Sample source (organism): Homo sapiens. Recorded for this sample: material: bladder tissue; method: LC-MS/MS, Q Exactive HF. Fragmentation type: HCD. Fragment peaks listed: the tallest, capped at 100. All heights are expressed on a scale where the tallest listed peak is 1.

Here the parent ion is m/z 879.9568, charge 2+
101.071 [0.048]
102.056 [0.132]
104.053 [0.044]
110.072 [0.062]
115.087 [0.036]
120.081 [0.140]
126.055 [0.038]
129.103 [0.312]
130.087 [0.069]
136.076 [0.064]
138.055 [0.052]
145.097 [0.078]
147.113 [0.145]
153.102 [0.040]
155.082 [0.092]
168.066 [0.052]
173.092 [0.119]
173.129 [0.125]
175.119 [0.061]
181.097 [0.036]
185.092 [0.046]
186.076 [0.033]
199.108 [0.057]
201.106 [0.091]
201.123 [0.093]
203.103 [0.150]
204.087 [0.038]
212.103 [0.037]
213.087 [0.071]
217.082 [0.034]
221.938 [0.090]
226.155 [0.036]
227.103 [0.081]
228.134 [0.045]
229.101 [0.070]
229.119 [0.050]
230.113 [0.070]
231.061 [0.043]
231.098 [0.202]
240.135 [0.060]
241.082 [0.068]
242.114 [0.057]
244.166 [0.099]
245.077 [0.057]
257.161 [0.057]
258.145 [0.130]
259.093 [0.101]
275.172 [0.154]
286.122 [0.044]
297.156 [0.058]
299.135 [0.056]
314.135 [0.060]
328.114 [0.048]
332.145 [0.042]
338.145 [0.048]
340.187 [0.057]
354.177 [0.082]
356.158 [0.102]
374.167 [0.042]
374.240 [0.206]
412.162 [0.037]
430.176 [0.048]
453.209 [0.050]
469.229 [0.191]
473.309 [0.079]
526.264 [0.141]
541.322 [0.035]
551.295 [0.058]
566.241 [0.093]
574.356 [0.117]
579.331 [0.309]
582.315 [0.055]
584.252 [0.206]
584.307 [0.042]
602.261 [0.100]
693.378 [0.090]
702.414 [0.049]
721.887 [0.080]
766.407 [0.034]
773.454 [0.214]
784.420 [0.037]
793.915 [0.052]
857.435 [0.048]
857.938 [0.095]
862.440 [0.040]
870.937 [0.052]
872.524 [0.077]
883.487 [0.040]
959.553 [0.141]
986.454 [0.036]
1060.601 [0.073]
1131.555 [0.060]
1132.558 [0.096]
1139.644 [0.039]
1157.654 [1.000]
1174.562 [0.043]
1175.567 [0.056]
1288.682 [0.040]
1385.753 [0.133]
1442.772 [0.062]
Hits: {"TAGSGPMPTSVAQTVVQK": 0.99}
Share of listed intensity explained: 59% | Protein: Plakophilin-2 (PKP2, Q99959) | Protein positions: 710-727 | Organism: Homo sapiens | Neutral mass: 1757.899 Da | Order not fixed by the main ion series: T1-A2, P6-M7
Peak identities: [(147.11, "y1+"), (275.17, "y2+"), (374.24, "y3+"), (473.31, "y4+"), (574.36, "y5+"), (702.41, "y6+"), (773.45, "y7+"), (872.52, "y8+"), (959.55, "y9+"), (1060.60, "y10+"), (1157.65, "y11+"), (579.33, "y11++"), (1385.75, "y13+"), (693.38, "y13++"), (1442.77, "y14+"), (721.89, "y14++"), (793.92, "y16++"), (173.09, "b2+"), (230.11, "b3+"), (374.17, "b5+"), (602.26, "b7+"), (986.45, "b11+"), (129.10, "y1-H2O+"), (130.09, "y1-NH3+"), (257.16, "y2-H2O+"), (258.15, "y2-NH3+"), (1139.64, "y11-H2O+"), (155.08, "b2-H2O+"), (212.10, "b3-H2O+"), (299.14, "b4-H2O+"), (356.16, "b5-H2O+"), (453.21, "b6-H2O+"), (584.25, "b7-H2O+"), (145.10, "a2+"), (173.13, "int TV-CO"), (181.10, "int PT-H2O"), (199.11, "int PT"), (201.11, "int PM-CO"), (201.12, "int TV"), (228.13, "int VQ"), (229.10, "int PM"), (242.11, "int SGP"), (286.12, "int GPM"), (584.31, "int PTSVAQ"), (101.07, "Imm-Q"), (104.05, "Imm-M")]